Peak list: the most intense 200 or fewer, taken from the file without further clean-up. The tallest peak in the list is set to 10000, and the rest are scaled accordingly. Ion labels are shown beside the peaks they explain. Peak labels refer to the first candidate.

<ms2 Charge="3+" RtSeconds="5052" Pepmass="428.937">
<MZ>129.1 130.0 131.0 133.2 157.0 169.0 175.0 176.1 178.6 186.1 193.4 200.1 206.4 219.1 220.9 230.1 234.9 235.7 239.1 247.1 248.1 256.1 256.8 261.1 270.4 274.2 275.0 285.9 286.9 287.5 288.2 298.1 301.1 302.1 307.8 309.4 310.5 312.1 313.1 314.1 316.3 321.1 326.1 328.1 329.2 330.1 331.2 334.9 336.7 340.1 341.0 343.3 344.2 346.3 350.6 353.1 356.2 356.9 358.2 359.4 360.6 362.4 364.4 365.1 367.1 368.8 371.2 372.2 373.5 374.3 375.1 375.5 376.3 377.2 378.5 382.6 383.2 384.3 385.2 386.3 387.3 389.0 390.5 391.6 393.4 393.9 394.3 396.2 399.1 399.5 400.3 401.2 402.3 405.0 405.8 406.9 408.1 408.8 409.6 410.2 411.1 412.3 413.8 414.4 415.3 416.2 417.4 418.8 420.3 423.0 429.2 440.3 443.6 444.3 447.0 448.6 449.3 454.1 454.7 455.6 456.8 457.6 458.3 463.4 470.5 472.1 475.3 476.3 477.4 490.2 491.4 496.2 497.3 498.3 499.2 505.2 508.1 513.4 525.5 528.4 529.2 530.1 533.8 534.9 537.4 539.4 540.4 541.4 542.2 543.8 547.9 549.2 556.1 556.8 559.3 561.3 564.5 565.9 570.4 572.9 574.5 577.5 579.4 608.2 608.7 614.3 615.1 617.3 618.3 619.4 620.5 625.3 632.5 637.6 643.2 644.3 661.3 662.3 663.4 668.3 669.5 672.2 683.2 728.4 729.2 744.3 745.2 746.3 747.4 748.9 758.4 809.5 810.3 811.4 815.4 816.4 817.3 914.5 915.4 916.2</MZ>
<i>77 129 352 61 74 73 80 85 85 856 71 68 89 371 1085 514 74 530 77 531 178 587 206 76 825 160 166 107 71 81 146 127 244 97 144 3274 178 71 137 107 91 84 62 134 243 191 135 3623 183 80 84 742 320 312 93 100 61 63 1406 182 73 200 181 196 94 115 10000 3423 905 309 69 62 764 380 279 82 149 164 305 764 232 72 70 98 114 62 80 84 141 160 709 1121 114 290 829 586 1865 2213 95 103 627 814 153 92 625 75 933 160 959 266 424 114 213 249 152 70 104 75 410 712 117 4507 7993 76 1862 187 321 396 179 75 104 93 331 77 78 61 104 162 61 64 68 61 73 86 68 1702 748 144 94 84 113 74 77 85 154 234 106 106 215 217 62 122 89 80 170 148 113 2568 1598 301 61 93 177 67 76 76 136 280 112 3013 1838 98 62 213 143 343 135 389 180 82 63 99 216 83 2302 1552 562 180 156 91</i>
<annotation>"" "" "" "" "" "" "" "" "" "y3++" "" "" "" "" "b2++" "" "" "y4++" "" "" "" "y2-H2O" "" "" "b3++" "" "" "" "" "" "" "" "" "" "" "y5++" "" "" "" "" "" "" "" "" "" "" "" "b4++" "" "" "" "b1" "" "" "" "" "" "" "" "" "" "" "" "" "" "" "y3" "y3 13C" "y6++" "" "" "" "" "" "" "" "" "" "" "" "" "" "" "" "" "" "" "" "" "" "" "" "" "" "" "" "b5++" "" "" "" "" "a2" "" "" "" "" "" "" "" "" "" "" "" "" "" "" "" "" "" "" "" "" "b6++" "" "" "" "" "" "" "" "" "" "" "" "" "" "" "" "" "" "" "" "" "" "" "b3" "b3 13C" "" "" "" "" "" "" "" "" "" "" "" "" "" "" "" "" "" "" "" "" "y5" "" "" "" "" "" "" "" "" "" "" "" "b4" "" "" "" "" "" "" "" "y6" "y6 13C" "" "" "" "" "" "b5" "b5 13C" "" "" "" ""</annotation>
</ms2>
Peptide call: (tmt)-LPVEFVPVR [99%]
Chemical formula: C59[13C]4H102N13[15N]O14
Intensity explained: 52%
Cleavages seen: 6 of 8
Species: Escherichia coli
Precursor neutral mass: 1283.789 Da
Order not shown by the fragments: P7-R9

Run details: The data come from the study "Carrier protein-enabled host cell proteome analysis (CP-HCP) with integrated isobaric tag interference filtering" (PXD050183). Species: Escherichia coli. Protease for the digest: trypsin. The fragmentation method was CID, and the measurements were made on Orbitrap Fusion. Fragment tolerance: 0.5 m/z.